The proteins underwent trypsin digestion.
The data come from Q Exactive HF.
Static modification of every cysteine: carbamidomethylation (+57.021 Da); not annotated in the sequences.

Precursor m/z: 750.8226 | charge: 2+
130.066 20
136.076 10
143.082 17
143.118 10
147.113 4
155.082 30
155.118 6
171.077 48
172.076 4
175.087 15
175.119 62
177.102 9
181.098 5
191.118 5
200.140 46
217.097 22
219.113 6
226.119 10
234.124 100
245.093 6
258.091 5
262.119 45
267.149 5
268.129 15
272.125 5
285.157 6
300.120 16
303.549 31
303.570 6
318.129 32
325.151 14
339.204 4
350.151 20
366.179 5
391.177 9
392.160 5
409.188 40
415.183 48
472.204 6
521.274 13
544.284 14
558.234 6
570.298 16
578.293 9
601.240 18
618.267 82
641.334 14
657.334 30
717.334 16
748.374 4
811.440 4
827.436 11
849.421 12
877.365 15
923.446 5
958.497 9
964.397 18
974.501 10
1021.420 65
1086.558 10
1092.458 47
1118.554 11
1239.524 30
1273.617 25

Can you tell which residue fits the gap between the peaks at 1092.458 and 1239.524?
Peak-to-peak difference 147.066; matches phenylalanine (F), residue mass 147.068.

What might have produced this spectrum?
NFFAGSCVPCADR (very high, 99%)

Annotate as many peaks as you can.
mz,ion
175.119,y1
191.118,int. FA-28
219.113,int. FA
234.124,a2
245.093,b2-17
258.091,int. PC
262.119,b2
366.179,int. FFA
391.177,b3-18
392.160,b3-17
409.188,b3
601.240,y5-17
618.267,y5
717.334,y6
877.365,y7
964.397,y8
1021.420,y9
1092.458,y10
1239.524,y11

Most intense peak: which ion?
The ion observed at m/z 234.124 is a2. It represents the first 2 residues (NF), charge 1+, minus CO.

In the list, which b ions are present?
b2 and b3.